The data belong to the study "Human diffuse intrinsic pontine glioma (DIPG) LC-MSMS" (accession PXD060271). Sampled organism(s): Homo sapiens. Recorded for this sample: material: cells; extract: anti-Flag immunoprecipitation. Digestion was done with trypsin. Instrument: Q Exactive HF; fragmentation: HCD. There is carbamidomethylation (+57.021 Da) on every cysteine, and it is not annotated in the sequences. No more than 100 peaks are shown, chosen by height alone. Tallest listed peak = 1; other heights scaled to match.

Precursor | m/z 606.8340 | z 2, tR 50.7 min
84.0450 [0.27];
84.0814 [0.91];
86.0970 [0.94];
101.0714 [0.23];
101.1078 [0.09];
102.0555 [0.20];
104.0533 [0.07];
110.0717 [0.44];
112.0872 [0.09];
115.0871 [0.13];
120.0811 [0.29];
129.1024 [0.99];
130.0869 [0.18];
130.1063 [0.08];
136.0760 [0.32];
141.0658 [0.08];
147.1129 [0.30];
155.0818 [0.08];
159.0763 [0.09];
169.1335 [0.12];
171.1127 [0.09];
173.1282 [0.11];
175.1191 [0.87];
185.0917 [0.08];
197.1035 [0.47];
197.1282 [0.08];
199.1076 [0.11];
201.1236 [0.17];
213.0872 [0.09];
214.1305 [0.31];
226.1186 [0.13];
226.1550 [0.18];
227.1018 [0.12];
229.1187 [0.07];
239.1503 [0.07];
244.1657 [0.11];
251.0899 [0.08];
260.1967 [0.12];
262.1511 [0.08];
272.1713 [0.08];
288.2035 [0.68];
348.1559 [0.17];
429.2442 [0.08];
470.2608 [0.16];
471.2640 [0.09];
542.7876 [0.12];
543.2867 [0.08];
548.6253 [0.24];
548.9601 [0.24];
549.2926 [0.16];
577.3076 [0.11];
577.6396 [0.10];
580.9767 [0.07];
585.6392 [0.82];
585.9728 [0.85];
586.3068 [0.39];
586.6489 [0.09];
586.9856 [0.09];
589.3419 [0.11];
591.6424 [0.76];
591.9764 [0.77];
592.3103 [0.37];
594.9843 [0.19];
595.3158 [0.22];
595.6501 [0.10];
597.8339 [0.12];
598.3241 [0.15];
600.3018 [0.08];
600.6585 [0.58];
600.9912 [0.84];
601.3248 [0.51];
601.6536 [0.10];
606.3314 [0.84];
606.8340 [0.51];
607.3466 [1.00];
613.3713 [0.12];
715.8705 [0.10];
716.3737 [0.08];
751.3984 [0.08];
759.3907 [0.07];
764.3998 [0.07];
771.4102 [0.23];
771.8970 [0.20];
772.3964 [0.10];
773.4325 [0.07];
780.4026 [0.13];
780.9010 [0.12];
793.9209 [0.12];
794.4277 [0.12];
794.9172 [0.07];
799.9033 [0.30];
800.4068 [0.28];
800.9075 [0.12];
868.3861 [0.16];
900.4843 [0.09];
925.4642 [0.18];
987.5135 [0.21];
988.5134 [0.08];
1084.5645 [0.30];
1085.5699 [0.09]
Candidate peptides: {"KPSESAPLDLR": "confident"}
Formula: C52H89N15O18; Error: +2.0 ppm; Protein: Zinc finger CCCH domain-containing protein 6 (ZC3H6, P61129); Species: Homo sapiens; Observed mass: 1211.653 Da
Peak annotations:
y1	175.1191
y2	288.2035
y5	613.3713
y8	900.4843
y9	987.5135
y10	1084.5645
y10^2	542.7876
b2	226.1550
b6	600.3018
b9	925.4642
a1	101.1078
precursor-18^2	597.8339
precursor-17^2	598.3241
precursor^2	606.8340
E-18 immonium	84.0450
K-17 immonium	84.0814
L/I immonium	86.0970
E immonium	102.0555
R-17 immonium	112.0872
y10^2 iso1	543.2867
y9 iso1	988.5134
y10 iso1	1085.5699